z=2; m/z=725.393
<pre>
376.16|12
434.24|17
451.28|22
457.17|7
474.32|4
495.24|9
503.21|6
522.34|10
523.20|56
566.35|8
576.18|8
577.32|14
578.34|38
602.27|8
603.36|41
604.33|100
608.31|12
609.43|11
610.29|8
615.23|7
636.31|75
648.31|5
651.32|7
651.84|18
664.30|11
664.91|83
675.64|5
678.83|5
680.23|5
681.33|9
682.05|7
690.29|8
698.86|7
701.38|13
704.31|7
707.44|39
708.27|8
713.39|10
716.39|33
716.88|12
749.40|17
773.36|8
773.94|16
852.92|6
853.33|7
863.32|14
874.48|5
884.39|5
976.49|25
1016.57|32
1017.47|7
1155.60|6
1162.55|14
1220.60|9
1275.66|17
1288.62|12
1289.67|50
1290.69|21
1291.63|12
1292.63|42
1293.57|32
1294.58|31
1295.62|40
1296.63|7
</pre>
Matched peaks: 716.39 (precursor-18^2+), 1016.57 (y7), 976.49 (b5), 434.24 (b1), 1275.66 (b7), 749.40 (b3), 863.32 (b4), 1162.55 (b6), 701.38 (y5), 602.27 (b2-18), 457.17 (y3-17), 1017.47 (y7 iso1), 474.32 (y3)
Putative IDs:
1) (+304.21)-EWENIWLR, 0.90
Calculated monoisotopic mass: 1448.7737 Da | Order not shown by the fragments: W2-E3

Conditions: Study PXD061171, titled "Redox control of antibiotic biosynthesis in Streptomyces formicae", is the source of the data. Taxon: Streptomyces formicae. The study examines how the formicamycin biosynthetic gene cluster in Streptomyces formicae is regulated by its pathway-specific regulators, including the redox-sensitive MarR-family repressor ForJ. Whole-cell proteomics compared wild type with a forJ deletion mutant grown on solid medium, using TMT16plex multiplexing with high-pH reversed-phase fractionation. Proteins were digested with trypsin. Peptides were fragmented with CID and the spectra were recorded on Orbitrap Eclipse. Fragment tolerance: 0.5 m/z.